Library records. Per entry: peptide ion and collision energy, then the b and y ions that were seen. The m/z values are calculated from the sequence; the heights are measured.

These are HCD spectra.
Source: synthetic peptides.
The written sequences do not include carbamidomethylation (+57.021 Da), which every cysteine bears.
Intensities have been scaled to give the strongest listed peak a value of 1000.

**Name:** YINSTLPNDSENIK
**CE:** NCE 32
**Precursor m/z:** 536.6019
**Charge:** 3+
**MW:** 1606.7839
MZ	Abundance	Ion
147.1128	173	y(1)
260.1969	64	y(2)
277.1547	206	b(2)
353.1743	24	y(6)(2+)
374.2398	110	y(3)
391.1976	125	b(3)
458.7222	1000	y(8)(2+)
503.2824	76	y(4)
515.2642	30	y(9)(2+)
590.3144	262	y(5)
666.3255	19	y(12)(2+)
692.3614	27	b(6)
705.3414	370	y(6)
819.3843	488	y(7)
916.4371	504	y(8)
1029.5211	38	y(9)
//

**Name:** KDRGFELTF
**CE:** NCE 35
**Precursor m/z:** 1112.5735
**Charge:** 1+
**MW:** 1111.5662
MZ	Abundance	Ion
244.1292	152	b(2)
267.1339	80	y(2)
400.2303	1000	b(3)
457.2518	146	b(4)
604.3202	128	b(5)
733.3628	734	b(6)
846.4468	153	b(7)
869.4516	794	y(7)
947.4945	88	b(8)
//

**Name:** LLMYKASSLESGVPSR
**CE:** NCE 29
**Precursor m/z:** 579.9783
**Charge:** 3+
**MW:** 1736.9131
MZ	Abundance	Ion
175.1190	88	y(1)
180.1055	80	y(3)(2+)
227.1754	529	b(2)
229.6397	17	y(4)(2+)
258.1505	26	y(5)(2+)
262.1510	33	y(2)
301.6665	20	y(6)(2+)
358.2159	53	b(3)
359.2037	1000	y(3)
366.1878	11	y(7)(2+)
458.2722	112	y(4)
515.2936	457	y(5)
521.2792	21	b(4)
568.8046	11	b(10)(2+)
602.3256	904	y(6)
609.3279	245	y(12)(2+)
612.3207	14	b(11)(2+)
690.8595	161	y(13)(2+)
720.4113	51	b(6)
731.3682	421	y(7)
756.3798	519	y(14)(2+)
807.4433	17	b(7)
812.9218	123	y(15)(2+)
844.4523	54	y(8)
894.4753	114	b(8)
931.4843	67	y(9)
1007.5594	79	b(9)
1018.5164	149	y(10)
1089.5535	173	y(11)
1136.6021	38	b(10)
1217.6484	37	y(12)
1280.6555	21	b(12)
//

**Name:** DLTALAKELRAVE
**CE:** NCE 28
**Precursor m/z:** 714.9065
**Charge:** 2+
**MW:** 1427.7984
MZ	Abundance	Ion
148.0604	70	y(1)
229.1183	353	b(2)
247.1288	30	y(2)
318.1660	16	y(3)
330.1660	376	b(3)
357.2133	31	b(7)(2+)
401.2031	613	b(4)
422.7480	44	y(7)(2+)
458.2665	77	y(8)(2+)
474.2671	154	y(4)
514.2871	346	b(5)
514.8086	225	y(9)(2+)
550.3271	435	y(10)(2+)
556.3271	249	b(10)(2+)
585.3243	216	b(6)
587.3511	378	y(5)
591.8457	296	b(11)(2+)
600.8510	874	y(11)(2+)
641.3799	718	b(12)(2+)
657.3930	385	y(12)(2+)
713.4192	23	b(7)
716.3937	566	y(6)
842.4618	153	b(8)
844.4887	690	y(7)
915.5258	1000	y(8)
955.5459	40	b(9)
1028.6099	380	y(9)
1099.6470	232	y(10)
1182.6841	12	b(11)
1200.6947	116	y(11)
//

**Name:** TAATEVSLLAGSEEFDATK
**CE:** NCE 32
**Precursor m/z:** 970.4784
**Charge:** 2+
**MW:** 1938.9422
MZ	Abundance	Ion
147.1128	58	y(1)
173.0921	288	b(2)
244.1292	206	b(3)
248.1605	82	y(2)
319.1976	143	y(3)
345.1768	107	b(4)
434.2245	195	y(4)
474.2195	190	b(5)
573.2878	83	b(6)
581.2930	269	y(5)
660.3199	74	b(7)
710.3356	194	y(6)
773.4039	68	b(8)
839.3781	96	y(7)
886.4880	49	b(9)
926.4102	186	y(8)
983.4316	871	y(9)
1054.4688	1000	y(10)
1167.5529	818	y(11)
1280.6368	540	y(12)
1367.6689	792	y(13)
1466.7373	315	y(14)
1595.7799	110	y(15)
1696.8276	41	y(16)
//

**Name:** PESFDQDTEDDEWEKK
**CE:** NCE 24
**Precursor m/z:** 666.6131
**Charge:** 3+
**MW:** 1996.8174
MZ	Abundance	Ion
147.1128	89	y(1)
227.1026	443	b(2)
275.2078	198	y(2)
295.6685	27	y(4)(2+)
314.1347	94	b(3)
360.1898	52	y(5)(2+)
404.2504	56	y(3)
417.7032	95	y(6)(2+)
461.2031	69	b(4)
475.2167	111	y(7)(2+)
539.7380	52	y(8)(2+)
576.2300	184	b(5)
590.2618	225	y(9)(2+)
647.7753	69	y(10)(2+)
704.2886	87	b(6)
711.8046	139	y(11)(2+)
719.3723	58	y(5)
769.3181	124	y(12)(2+)
819.3156	209	b(7)
834.3992	99	y(6)
842.8523	127	y(13)(2+)
886.3683	1000	y(14)(2+)
920.3632	42	b(8)
949.4261	208	y(7)
950.8896	415	y(15)(2+)
1049.4058	31	b(9)
1078.4688	117	y(8)
1164.4327	33	b(10)
1179.5165	74	y(9)
1279.4597	32	b(11)
1294.5433	56	y(10)
1408.5023	24	b(12)
1537.6289	13	y(12)
//

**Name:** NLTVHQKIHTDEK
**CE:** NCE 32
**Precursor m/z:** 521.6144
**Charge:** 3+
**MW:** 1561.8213
MZ	Abundance	Ion
147.1128	175	y(1)
228.1343	206	b(2)
276.1554	403	y(2)
329.1819	86	b(3)
492.2300	102	y(4)
499.7669	67	y(8)(2+)
536.3065	26	b(9)(2+)
565.3093	21	b(5)
568.2964	525	y(9)(2+)
617.8306	218	y(10)(2+)
629.2889	214	y(5)
644.3439	232	b(11)(2+)
668.3544	1000	y(11)(2+)
724.8964	155	y(12)(2+)
742.3730	98	y(6)
821.4628	26	b(7)
870.4680	96	y(7)
998.5266	112	y(8)
1135.5854	25	y(9)
//

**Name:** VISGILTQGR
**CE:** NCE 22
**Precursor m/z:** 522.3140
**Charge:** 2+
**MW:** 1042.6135
MZ	Abundance	Ion
175.1190	8	y(1)
213.1598	484	b(2)
232.1404	34	y(2)
300.1918	73	b(3)
344.2110	6	y(6)(2+)
357.2133	92	b(4)
360.1990	50	y(3)
416.2378	92	y(8)(2+)
461.2467	180	y(4)
470.2973	136	b(5)
472.7798	52	y(9)(2+)
574.3307	321	y(5)
583.3813	61	b(6)
684.4291	9	b(7)
687.4148	49	y(6)
744.4363	122	y(7)
812.4876	8	b(8)
831.4683	1000	y(8)
869.5091	2	b(9)
944.5524	19	y(9)
//

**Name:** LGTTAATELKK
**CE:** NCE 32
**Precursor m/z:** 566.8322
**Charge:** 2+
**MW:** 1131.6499
MZ	Abundance	Ion
147.1128	218	y(1)
171.1128	286	b(2)
272.1605	214	b(3)
275.2078	191	y(2)
380.7318	59	y(7)(2+)
388.2918	180	y(3)
431.2556	211	y(8)(2+)
444.2453	16	b(5)
481.7795	380	y(9)(2+)
510.2902	400	y(10)(2+)
618.3821	324	y(5)
689.4192	889	y(6)
745.3727	21	b(8)
760.4564	1000	y(7)
861.5040	796	y(8)
962.5517	239	y(9)
1019.5732	503	y(10)
//

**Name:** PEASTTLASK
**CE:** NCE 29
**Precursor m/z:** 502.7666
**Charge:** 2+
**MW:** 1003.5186
MZ	Abundance	Ion
147.1128	77	y(1)
227.1026	604	b(2)
234.1448	181	y(2)
298.1397	181	b(3)
305.1819	131	y(3)
385.1718	26	b(4)
418.2660	56	y(4)
519.3137	62	y(5)
587.2672	32	b(6)
620.3614	93	y(6)
700.3512	30	b(7)
707.3934	251	y(7)
771.3883	11	b(8)
778.4305	1000	y(8)
907.4731	564	y(9)
//

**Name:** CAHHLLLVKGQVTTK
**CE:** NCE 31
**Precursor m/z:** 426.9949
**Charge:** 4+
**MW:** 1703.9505
MZ	Abundance	Ion
147.1128	1000	y(1)
248.1605	229	y(2)
253.6001	70	b(4)(2+)
310.1421	138	b(5)(2+)
349.2082	214	y(3)
366.6841	155	b(6)(2+)
369.1339	239	b(3)
377.2148	150	b(10)(3+)
381.2294	379	y(7)(2+)
423.2262	294	b(7)(2+)
430.7636	273	y(8)(2+)
446.2819	94	y(12)(3+)
448.2766	150	y(4)
487.3057	339	y(9)(2+)
491.9682	172	y(13)(3+)
506.1929	380	b(4)
515.6472	102	y(14)(3+)
520.2889	133	b(14)(3+)
543.8477	258	y(10)(2+)
619.2769	244	b(5)
633.3566	653	y(6)
668.9192	89	y(12)(2+)
732.3610	163	b(6)
761.4516	459	y(7)
860.5200	132	y(8)
944.5135	71	b(8)
//

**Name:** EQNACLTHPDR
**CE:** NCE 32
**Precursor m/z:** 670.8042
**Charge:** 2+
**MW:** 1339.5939
MZ	Abundance	Ion
175.1190	807	y(1)
258.1085	172	b(2)
387.1987	1000	y(3)
524.2576	282	y(4)
542.2537	215	y(9)(2+)
625.3052	550	y(5)
738.3893	224	y(6)
898.4200	638	y(7)
969.4571	208	y(8)
1083.5000	615	y(9)
//